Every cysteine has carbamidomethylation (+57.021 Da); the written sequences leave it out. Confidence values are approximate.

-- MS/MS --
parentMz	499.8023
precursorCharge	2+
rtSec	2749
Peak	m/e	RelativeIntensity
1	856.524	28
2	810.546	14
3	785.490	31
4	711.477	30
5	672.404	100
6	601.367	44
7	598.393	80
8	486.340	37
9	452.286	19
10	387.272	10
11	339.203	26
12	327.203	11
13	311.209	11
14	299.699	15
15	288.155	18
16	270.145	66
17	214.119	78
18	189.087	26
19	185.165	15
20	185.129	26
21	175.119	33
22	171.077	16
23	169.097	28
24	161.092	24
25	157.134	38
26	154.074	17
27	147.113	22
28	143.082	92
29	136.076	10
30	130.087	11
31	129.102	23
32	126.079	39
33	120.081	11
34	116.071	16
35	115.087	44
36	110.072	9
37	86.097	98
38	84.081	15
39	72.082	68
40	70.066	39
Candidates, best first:
1. AAALADVLVR - very strong
Molecular formula: C44H79N13O13
Monoisotopic mass: 997.5920 Da
Explained intensity: 55%
Bond coverage: 7 of 9
Source protein: Adenylate cyclase (FRAAL0057, Q0RUJ9)
Residues: 934-943
Organism: Frankia alni
Fragment matches: 72.082 (immonium V), 86.097 (immonium L/I), 115.087 (a2+), 143.082 (b2+), 157.134 (AL-CO internal), 175.119 (y1+), 185.129 (AL internal), 214.119 (b3+), 327.203 (b4+), 387.272 (y3+), 486.340 (y4+), 601.367 (y5+), 672.404 (y6+), 785.490 (y7+), 856.524 (y8+)

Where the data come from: The origin of the sample is Frankia alni ACN14a. Sample conditions: strain: ACN14a. Digestion of the proteins employed trypsin. The measurements were made on Q Exactive.